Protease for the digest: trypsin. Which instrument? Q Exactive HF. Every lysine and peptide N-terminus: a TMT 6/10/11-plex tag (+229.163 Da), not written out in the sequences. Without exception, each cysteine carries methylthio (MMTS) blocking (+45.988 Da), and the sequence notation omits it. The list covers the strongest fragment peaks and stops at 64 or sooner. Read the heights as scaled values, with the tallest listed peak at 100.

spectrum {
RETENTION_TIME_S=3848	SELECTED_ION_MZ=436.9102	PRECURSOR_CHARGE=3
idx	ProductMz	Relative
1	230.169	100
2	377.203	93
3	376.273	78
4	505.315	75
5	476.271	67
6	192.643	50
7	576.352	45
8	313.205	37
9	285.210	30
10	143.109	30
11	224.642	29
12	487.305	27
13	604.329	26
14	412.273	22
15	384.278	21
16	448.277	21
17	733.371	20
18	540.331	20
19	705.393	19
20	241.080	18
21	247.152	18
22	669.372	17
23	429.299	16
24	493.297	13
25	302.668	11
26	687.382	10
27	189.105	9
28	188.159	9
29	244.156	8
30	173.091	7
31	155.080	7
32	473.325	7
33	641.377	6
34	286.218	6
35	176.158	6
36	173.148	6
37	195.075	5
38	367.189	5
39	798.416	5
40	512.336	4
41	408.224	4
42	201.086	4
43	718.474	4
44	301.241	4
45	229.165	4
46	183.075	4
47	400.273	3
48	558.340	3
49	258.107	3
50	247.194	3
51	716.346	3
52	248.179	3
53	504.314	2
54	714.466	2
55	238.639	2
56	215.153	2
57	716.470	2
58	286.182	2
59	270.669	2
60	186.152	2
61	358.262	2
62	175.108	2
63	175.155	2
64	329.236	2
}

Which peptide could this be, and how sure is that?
{"M[Oxidation]VQEAEK": "99%"}

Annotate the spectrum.
y1 = 376.273, y2 = 505.315, y3 = 576.352, y4 = 705.393, b1 = 377.203, b2 = 476.271, b3 = 604.329, b4 = 733.371, y1-H2O = 358.262, y2-H2O = 487.305, y2-H2O(2+) = 244.156, y3-H2O = 558.340, y4-H2O = 687.382, y5-H2O(2+) = 408.224, b2-CH4SO = 412.273, b3-CH4SO = 540.331, b4-CH4SO = 669.372, b4-NH3 = 716.346, a2 = 448.277, int(EA-CO) = 173.091, int(EA-H2O) = 183.075, int(EA) = 201.086, int(QE) = 258.107, whole tag = 230.169

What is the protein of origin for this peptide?
Heat shock cognate 71 kDa protein (Hspa8, P63017, Mus musculus), residues 518 to 524 (shared; other genes: 5).